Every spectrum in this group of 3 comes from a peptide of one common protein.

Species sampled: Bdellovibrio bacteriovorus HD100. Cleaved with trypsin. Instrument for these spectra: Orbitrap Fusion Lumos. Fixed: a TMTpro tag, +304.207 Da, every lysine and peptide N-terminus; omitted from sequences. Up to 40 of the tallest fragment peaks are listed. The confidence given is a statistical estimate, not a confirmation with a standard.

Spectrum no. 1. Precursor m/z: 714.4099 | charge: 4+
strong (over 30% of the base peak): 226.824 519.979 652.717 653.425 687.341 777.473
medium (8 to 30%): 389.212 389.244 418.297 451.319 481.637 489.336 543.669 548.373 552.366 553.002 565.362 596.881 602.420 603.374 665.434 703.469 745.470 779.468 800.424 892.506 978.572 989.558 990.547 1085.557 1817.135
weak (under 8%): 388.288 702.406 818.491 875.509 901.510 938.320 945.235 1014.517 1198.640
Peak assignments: 687.341 -> y6; 800.424 -> y7 +I; 1014.517 -> y9 +DV; 1085.557 -> y10 +A; 1198.640 -> y11 +I; 418.297 -> b1 +L; 596.881 -> b6++; 653.425 -> b7++ +I; 481.637 -> b8+++ +H; 779.468 -> b9++ +D; 519.979 -> b9+++; 553.002 -> b10+++ +V; 978.572 -> b13++ +IAD; 652.717 -> b13+++
Candidate sequences:
#1 LGDKLGIHDVIADVIPAQESR	0.99

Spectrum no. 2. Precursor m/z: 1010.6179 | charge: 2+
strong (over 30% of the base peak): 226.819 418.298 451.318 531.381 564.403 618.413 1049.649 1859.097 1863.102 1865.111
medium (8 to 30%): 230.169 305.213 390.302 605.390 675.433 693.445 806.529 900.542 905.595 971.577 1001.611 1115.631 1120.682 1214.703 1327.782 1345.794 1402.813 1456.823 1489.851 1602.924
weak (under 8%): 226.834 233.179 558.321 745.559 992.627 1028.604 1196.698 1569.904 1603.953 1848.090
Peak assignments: 451.318 -> y1 +K; 564.403 -> y2 +L; 693.445 -> y3 +E; 806.529 -> y4 +L; 905.595 -> y5 +V; 992.627 -> y6 +S; 1049.649 -> y7 +G; 1120.682 -> y8 +A; 1345.794 -> y10 +PQ; 1402.813 -> y11 +G; 1489.851 -> y12 +S; 1602.924 -> y13 +L; 418.298 -> b1 +I; 531.381 -> b2 +L; 618.413 -> b3 +S; 675.433 -> b4 +G; 900.542 -> b6 +PQ; 971.577 -> b7 +A; 1028.604 -> b8 +G; 1115.631 -> b9 +S; 1214.703 -> b10 +V; 1327.782 -> b11 +L; 1456.823 -> b12 +E; 1569.904 -> b13 +L; 1196.698 -> b10-H2O; 390.302 -> a1; 1001.611 -> precursor-H2O++; 305.213 -> intact tag
Candidate sequences:
#1 ILSGPQAGSVLELK	0.99

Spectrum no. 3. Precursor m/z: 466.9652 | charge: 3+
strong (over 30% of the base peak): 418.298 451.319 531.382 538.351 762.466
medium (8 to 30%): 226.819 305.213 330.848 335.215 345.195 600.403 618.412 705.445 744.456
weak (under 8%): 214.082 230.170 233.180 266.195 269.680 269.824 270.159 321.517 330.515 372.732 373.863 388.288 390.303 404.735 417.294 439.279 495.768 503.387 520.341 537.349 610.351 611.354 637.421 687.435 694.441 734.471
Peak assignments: 451.319 -> y1 +K; 538.351 -> y2 +S; 269.680 -> y2++; 637.421 -> y3 +V; 694.441 -> y4 +G; 418.298 -> b1 +L; 531.382 -> b2 +I; 618.412 -> b3 +S; 705.445 -> b4 +S; 762.466 -> b5 +G; 520.341 -> y2-H2O; 600.403 -> b3-H2O; 687.435 -> b4-H2O; 744.456 -> b5-H2O; 390.303 -> a1; 503.387 -> a2; 734.471 -> a5; 305.213 -> intact tag
Candidate sequences:
#1 LISSGVSK	0.99

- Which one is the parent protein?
  FHA domain-containing protein (Bd0472, Q6MQJ4).

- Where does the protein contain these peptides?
  ILSGPQAGSVLELK (6-19), LISSGVSK (35-42), LGDKLGIHDVIADVIPAQESR (79-99).

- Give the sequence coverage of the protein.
  Sequence coverage: 43/557 residues, 8%.